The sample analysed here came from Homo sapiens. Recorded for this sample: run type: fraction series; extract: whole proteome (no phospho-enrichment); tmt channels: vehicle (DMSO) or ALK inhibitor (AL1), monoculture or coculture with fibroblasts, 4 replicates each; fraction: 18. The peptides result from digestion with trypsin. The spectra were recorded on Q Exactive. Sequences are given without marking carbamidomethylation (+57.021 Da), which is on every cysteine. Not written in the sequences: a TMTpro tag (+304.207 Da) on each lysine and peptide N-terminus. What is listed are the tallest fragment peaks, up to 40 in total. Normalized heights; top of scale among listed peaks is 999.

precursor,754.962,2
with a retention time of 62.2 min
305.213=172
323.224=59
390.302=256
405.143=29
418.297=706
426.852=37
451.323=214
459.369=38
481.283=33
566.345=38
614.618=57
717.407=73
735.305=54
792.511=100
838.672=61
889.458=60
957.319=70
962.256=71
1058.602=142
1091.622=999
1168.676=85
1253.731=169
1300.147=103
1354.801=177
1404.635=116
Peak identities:
* 305.213 = cleaved tag
* 390.302 = a1
* 418.297 = b1
* 451.323 = y1
* 566.345 = y2
* 717.407 = b4
* 792.511 = y4
* 1058.602 = b7
* 1091.622 = y7
First choice: IPSDLLDK (fairly confident)
Chemical formula: C56[13C]14H119N11[15N]4O20 | Calculated mass: 1507.9107 Da | Share of listed intensity explained: 69% | Bonds covered: 4 of 7 | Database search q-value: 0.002 | Protein: GRB10-interacting GYF protein 2 (GIGYF2, Q6Y7W6) | Position in protein: 58-65 | Measured neutral mass: 1507.909 Da | Residues the ladder does not order: P2-D4